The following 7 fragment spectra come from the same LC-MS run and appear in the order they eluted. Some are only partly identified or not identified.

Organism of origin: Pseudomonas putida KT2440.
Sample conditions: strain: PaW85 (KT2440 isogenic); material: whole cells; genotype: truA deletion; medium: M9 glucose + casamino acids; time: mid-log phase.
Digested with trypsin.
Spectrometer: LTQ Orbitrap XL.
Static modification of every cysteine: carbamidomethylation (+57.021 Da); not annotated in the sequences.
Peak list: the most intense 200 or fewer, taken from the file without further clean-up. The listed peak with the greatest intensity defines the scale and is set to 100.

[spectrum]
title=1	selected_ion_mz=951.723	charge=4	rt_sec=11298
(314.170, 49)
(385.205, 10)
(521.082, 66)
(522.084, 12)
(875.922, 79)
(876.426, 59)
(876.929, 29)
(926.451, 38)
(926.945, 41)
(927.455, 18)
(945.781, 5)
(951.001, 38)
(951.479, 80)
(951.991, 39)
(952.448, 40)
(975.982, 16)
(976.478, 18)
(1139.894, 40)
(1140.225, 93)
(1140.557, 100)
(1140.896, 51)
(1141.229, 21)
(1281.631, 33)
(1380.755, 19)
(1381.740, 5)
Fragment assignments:
* 875.922 = y16++
* 1139.894 = y32+++
* 314.170 = b3+ +AEL
* 385.205 = b4+ +A
* 926.451 = b18++
* 975.982 = b19++ +V
* 876.426 = y16++ isotope
* 876.929 = y16++ 2nd isotope
* 926.945 = b18++ isotope
* 927.455 = b18++ 2nd isotope
* 976.478 = b19++ isotope
* 1140.225 = y32+++ isotope
* 1140.557 = y32+++ 2nd isotope
* 1140.896 = y32+++ 3rd isotope
Suggested sequence: AELAPVEADRTVDLGGAWVTPGLIDCHTHAVFGGNR picked at isotope +2
Est. probability: 0.55
Alternative assignments: n/a
Neutral mass: 3802.863 Da (M+2 peak)

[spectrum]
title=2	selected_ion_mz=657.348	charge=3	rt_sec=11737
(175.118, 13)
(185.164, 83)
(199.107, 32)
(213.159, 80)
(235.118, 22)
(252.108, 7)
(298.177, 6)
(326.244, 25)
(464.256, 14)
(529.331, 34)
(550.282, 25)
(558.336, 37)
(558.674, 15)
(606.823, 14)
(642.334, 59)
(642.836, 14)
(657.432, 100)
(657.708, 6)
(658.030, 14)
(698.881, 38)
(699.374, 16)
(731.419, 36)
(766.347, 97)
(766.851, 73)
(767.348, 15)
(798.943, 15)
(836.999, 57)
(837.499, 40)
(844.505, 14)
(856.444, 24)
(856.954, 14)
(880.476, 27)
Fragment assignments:
* 175.118 = y1+ +R
* 464.256 = y8++
* 550.282 = y10++ +GD
* 606.823 = y11++ +L
* 642.334 = y12++ +A
* 698.881 = y13++ +L
* 798.943 = y15++ +SL
* 856.444 = y16++ +D
* 642.836 = y12++ isotope
* 856.954 = y16++ isotope
Suggested sequence: GSIDSLLALGDAIPAEDRR picked at isotope +1
Est. probability: 0.90
Alternative assignments: n/a
Matched intensity: 22%
Bond coverage: 8 of 18
Protein's organism: Pseudomonas putida
Neutral mass: 1969.022 Da (M+1 peak)
Stretches of unproven order: G1-I3, S5-L6, G10-D11, A12-R18

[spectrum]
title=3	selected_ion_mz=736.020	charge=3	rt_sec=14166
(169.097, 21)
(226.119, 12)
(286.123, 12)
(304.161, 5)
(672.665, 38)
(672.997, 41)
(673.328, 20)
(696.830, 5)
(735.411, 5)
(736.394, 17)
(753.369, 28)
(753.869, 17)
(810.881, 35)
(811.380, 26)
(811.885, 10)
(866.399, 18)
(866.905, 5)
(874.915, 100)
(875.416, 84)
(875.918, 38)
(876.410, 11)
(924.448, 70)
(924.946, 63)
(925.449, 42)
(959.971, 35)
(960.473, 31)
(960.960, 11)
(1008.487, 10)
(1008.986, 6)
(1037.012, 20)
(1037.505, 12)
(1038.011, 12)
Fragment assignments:
* 304.161 = y2+ +ER
* 696.830 = y11++
* 753.369 = y12++ +L
* 810.881 = y13++ +D
* 874.915 = y14++ +Q
* 924.448 = y15++ +V
* 959.971 = y16++ +A
* 1008.487 = y17++ +P
* 672.665 = y17+++
* 1037.012 = y18++ +G
* 286.123 = b3+ +MGP
* 866.399 = y14-NH3++
* 169.097 = int(PA)
* 226.119 = int(GPA)
* 672.997 = y17+++ isotope
* 673.328 = y17+++ 2nd isotope
* 753.869 = y12++ isotope
* 811.380 = y13++ isotope
* 811.885 = y13++ 2nd isotope
* 866.905 = y14-NH3++ isotope
* 875.416 = y14++ isotope
* 875.918 = y14++ 2nd isotope
* 924.946 = y15++ isotope
* 925.449 = y15++ 2nd isotope
* 960.473 = y16++ isotope
* 1008.986 = y17++ isotope
* 1037.505 = y18++ isotope
* 1038.011 = y18++ 2nd isotope
Suggested sequence: MGPAVQDLWMMLAGNREER picked at isotope +2
Est. probability: 0.99
Alternative assignments: n/a
Matched intensity: 95%
Bond coverage: 9 of 18
Protein's organism: Pseudomonas putida
Neutral mass: 2205.038 Da (M+2 peak)
Stretches of unproven order: W9-E17, E18-R19

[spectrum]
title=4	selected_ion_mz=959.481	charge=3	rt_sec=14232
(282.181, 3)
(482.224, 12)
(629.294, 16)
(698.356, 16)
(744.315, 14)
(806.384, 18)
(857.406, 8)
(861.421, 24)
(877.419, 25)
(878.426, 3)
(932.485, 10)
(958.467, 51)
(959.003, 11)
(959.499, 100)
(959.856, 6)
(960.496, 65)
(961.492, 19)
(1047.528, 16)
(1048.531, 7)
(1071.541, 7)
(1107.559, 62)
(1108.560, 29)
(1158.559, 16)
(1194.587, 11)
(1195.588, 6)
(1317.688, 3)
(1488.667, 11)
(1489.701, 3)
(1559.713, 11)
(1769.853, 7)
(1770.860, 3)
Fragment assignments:
* 482.224 = y4+
* 629.294 = y5+ +F
* 744.315 = y6+ +D
* 857.406 = y7+ +L
* 1071.541 = y9+ +LT
* 1158.559 = y10+ +S
* 1488.667 = y13+ +SDQ
* 1559.713 = y14+ +A
* 1769.853 = y16+ +PI
* 698.356 = b6+
* 861.421 = b7+ +Y
* 1107.559 = b9+ +VF
* 1317.688 = b11+ +PI
* 1194.587 = y21-H2O++
* 282.181 = int(PIA)
* 1108.560 = b9+ isotope
* 1770.860 = y16+ isotope
Suggested sequence: HYLGLNYVFPIASDQSLTLDFN[Deamidated]GYK
Est. probability: 0.85
Alternative assignments: n/a
Matched intensity: 43%
Bond coverage: 11 of 24
Protein's organism: Pseudomonas putida
Neutral mass: 2875.421 Da
Stretches of unproven order: H1-N6, V8-F9, P10-I11, S13-Q15, L17-T18, N22-K25

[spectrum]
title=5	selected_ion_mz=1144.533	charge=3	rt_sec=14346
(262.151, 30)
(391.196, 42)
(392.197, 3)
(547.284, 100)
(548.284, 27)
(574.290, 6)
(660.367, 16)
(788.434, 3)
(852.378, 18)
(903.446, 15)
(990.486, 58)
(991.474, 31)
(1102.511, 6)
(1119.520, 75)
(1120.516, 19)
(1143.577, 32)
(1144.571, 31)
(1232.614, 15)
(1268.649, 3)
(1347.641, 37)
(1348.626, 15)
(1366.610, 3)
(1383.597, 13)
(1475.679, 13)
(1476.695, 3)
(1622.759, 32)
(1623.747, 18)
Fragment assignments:
* 262.151 = y2+ +SR
* 391.196 = y3+ +E
* 547.284 = y5+ +GV
* 660.367 = y6+ +I
* 788.434 = y7+ +Q
* 903.446 = y8+ +D
* 990.486 = y9+ +S
* 1119.520 = y10+ +E
* 1232.614 = y11+ +L
* 1347.641 = y12+ +D
* 1475.679 = y13+ +Q
* 1622.759 = y14+ +F
* 1102.511 = y10-NH3+
* 392.197 = y3+ isotope
* 548.284 = y5+ isotope
* 1120.516 = y10+ isotope
* 1476.695 = y13+ isotope
Suggested sequence: LM[Oxidation]TEVDYTDISDPFYFQDLESDQIGVESR picked at isotope +3
Est. probability: 0.60
Alternative assignments: LMTEVDYTDISDP[Oxidation]FYFQDLESDQIGVESR picked at isotope +3 (0.30)
Protein's organism: Pseudomonas putida
Neutral mass: 3430.577 Da (M+3 peak)

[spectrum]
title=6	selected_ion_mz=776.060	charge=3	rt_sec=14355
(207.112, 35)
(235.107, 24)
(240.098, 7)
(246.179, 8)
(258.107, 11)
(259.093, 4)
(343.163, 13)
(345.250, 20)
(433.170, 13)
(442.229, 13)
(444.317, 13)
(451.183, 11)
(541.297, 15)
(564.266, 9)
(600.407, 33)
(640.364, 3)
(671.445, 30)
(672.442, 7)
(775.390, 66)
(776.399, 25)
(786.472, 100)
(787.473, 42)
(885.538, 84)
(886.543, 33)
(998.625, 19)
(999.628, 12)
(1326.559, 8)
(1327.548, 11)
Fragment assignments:
* 246.179 = y2+ +VK
* 345.250 = y3+ +V
* 444.317 = y4+ +V
* 600.407 = y6+ +GV
* 671.445 = y7+ +A
* 786.472 = y8+ +D
* 885.538 = y9+ +V
* 998.625 = y10+ +L
* 235.107 = b2+ +AY
* 451.183 = b4+ +SE
* 564.266 = b5+ +I
* 1326.559 = b11+
* 433.170 = b4-H2O+
* 207.112 = a2+
* 775.390 = precursor+++
* 240.098 = int(EQ-H2O)
* 258.107 = int(EQ)
* 259.093 = int(EE)
* 343.163 = int(IND)
* 672.442 = y7+ isotope
* 787.473 = y8+ isotope
* 886.543 = y9+ isotope
* 999.628 = y10+ isotope
Suggested sequence: AYSEINDFEEQLVDAGVVVVK picked at isotope +2
Est. probability: 0.95
Alternative assignments: n/a
Matched intensity: 90%
Bond coverage: 11 of 20
Protein's organism: Pseudomonas putida
Neutral mass: 2325.158 Da (M+2 peak)
Stretches of unproven order: A1-Y2, S3-E4, N6-Q11, G16-V17, V20-K21

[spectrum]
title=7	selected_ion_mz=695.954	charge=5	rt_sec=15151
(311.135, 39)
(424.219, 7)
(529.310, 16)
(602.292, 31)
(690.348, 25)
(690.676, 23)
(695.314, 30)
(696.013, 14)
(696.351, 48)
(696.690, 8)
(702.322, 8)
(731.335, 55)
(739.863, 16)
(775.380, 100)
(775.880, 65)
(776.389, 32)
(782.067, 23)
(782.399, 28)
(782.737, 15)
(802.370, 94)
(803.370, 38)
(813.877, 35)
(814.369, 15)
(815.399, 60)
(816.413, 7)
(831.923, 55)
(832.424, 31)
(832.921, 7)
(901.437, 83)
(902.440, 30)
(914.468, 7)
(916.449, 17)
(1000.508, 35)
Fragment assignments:
* 602.292 = y4+
* 731.335 = y5+ +E
* 802.370 = y6+ +A
* 901.437 = y7+ +V
* 1000.508 = y8+ +V
* 702.322 = b6+
* 815.399 = b7+ +L
* 914.468 = b8+ +V
* 916.449 = b16++
* 782.067 = b21+++
* 782.399 = b21+++ isotope
* 782.737 = b21+++ 2nd isotope
* 803.370 = y6+ isotope
* 902.440 = y7+ isotope
Suggested sequence: LMRDEGLVTSNEPFKNLLTQGMVVAETYYR picked at isotope +1
Est. probability: 0.90
Alternative assignments: n/a
Matched intensity: 48%
Bond coverage: 10 of 29
Protein's organism: Pseudomonas putida
Neutral mass: 3474.734 Da (M+1 peak)
Stretches of unproven order: L1-G6, T9-N16, L17-G21, T27-R30